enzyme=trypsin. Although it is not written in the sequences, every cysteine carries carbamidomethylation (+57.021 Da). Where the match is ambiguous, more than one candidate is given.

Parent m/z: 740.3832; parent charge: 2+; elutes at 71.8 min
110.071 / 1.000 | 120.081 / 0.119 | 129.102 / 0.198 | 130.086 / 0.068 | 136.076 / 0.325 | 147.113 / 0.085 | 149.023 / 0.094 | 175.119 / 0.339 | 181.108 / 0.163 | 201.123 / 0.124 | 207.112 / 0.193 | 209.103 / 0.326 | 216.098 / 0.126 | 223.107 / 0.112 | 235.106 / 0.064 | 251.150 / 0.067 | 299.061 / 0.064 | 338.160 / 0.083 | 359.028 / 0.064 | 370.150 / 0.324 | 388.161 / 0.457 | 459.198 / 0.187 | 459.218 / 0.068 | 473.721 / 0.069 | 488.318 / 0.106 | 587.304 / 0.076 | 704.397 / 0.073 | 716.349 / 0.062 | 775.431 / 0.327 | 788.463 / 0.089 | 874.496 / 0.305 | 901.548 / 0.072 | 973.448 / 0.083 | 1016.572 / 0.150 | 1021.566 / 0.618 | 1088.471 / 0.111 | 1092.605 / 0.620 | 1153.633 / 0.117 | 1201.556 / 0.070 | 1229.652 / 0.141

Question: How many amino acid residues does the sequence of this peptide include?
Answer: A total of 13 residues.

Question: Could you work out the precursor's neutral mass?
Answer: 1478.752 Da, from (m/z − 1.00728) × 2.

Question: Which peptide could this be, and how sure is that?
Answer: SYHAFVASETVIR 99%

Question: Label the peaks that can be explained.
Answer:
y1	175.119
y4	488.318
y6	704.397
y7	775.431
y8	874.496
y9	1021.566
y10	1092.605
y11	1229.652
b3	388.161
b4	459.198
b3-H2O	370.150
a2	223.107
internal HA-CO	181.108
internal TV	201.123
internal HA	209.103
imm. H	110.071
imm. F	120.081
imm. Y	136.076

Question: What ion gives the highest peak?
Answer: mz=110.071; ion=imm. H; description=the immonium ion of histidine

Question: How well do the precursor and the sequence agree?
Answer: The theoretical m/z is 740.3832, which gives an error of 0.0 ppm.

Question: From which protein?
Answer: Large ribosomal subunit protein uL1 (G4VJT2), residues 106 to 118; number of other genes with the same peptide: 1.